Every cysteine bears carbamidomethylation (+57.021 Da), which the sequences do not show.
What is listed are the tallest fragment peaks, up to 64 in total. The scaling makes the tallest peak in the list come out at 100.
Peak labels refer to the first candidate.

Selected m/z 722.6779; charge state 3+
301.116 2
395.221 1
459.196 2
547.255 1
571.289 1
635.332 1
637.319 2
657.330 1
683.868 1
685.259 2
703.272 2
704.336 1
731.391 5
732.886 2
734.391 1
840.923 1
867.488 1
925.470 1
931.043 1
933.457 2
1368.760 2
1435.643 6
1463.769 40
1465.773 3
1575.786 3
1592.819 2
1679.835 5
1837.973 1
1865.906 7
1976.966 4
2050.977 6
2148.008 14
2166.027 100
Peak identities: y6+ (731.391) | y9++ +CLH (571.289) | y10++ +K (635.332) | y11++ +P (683.868) | y12+ +P (1463.769) | y13+ +E (1592.819) | y14+ +S (1679.835) | y15+ +W (1865.906) | y15++ (933.457) | y17+ +GQ (2050.977) | b3+ +N[Deamidated]GQ (301.116) | b6+ +WSE (703.272) | b12+ (1435.643) | y13-NH3+ (1575.786) | y16-NH3+ (1976.966) | b6-H2O+ (685.259) | p+ (2166.027)
Best match: N[Deamidated]GQWSEPPKCLHPCVISR - probable, 90%; alternatively NGQ[Deamidated]WSEPPKCLHPCVISR - unlikely, 5%
PTMs: deamidation on N1 | Calculated mass: 2165.0146 Da | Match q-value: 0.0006

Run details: Sample from Homo sapiens. Protease: trypsin. The mass spectrometer used for acquisition was maXis.